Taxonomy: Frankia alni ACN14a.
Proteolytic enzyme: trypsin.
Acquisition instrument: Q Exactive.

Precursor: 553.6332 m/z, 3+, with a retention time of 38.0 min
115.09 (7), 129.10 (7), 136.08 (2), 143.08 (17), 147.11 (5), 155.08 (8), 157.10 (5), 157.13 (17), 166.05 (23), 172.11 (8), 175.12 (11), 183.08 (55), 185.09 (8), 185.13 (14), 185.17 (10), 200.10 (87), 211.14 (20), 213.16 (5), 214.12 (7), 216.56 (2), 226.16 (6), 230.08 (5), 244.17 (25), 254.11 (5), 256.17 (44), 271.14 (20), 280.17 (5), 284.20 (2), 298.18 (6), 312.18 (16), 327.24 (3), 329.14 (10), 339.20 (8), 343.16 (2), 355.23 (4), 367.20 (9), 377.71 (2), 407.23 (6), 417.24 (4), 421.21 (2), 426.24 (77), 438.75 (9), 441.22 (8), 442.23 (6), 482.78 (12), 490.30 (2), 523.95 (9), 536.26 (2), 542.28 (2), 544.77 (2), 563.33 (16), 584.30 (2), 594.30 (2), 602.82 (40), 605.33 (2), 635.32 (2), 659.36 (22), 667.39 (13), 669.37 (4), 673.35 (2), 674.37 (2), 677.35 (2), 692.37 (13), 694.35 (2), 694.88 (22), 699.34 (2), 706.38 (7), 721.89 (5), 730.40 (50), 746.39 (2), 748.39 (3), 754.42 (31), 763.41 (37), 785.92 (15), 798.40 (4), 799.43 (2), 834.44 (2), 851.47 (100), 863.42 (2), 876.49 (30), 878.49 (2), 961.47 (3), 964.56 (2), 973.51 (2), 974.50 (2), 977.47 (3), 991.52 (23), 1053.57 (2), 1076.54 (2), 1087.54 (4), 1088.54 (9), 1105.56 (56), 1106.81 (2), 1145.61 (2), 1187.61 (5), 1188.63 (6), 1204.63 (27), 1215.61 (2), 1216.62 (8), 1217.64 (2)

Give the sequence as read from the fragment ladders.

The uncharged mass of the precursor at m/z 553.6332 (3+) is 1657.878 Da.

The y series goes from the C-terminus, and its starting value is water plus a proton (19.018):
y1 147.11: +128.09 = K
y2 244.17: +97.06 = P
y3 407.23: +163.06 = Y
y4 563.33: +156.10 = R
y5 692.37: +129.04 = E
y6 763.41: +71.04 = A
y7 876.49: +113.08 = L/I
y8 991.52: +115.03 = D
y9 1105.56: +114.04 = N
y10 1204.63: +99.07 = V
The last y ion falls 454.26 short of MH+, which corresponds to residues not identified by this step

From a start of one proton (1.007), the b ions read from the N-terminal end:
b2 200.10: +199.09 = possibly A + Q (order not shown)
b3 271.14: +71.04 = A

From b 271.14, y 1204.63 and the neutral mass: 184.12 = possibly A + L/I (order not shown)

That gives (199.09 Da)A(184.12 Da)VNDLAERYPK; these steps do not settle the rest. I and L are not distinguished.

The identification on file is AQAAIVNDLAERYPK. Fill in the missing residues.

199.09 Da is AQ, whose residues add up to 199.096.
184.12 Da is AI, whose residues add up to 184.121.
Peptide mass: 1657.879 Da (calculated).

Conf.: very strong
Assignments:
147.11: y1
244.17: y2
407.23: y3
563.33: y4
692.37: y5
763.41: y6
876.49: y7
438.75: y7²⁺
991.52: y8
1105.56: y9
1204.63: y10
602.82: y10²⁺
659.36: y11²⁺
694.88: y12²⁺
730.40: y13²⁺
200.10: b2
271.14: b3
129.10: y1-H2O
226.16: y2-H2O
674.37: y5-H2O
746.39: y6-NH3
973.51: y8-H2O
1087.54: y9-H2O
1088.54: y9-NH3
544.77: y9-NH3²⁺
1187.61: y10-NH3
594.30: y10-NH3²⁺
721.89: y13-NH3²⁺
785.92: y14-NH3²⁺
183.08: b2-NH3
254.11: b3-NH3
172.11: a2
115.09: int(AA-CO)
143.08: int(AA)
157.13: int(AI-CO)
185.13: int(AI)
185.17: int(IV-CO)
213.16: int(IV)
214.12: int(VN)
230.08: int(ND)
256.17: int(AAI)
284.20: int(AIV)
329.14: int(VND)
343.16: int(NDL)
355.23: int(AAIV)
442.23: int(IVND)
136.08: imm(Y)
974.50: y8-H2O isotope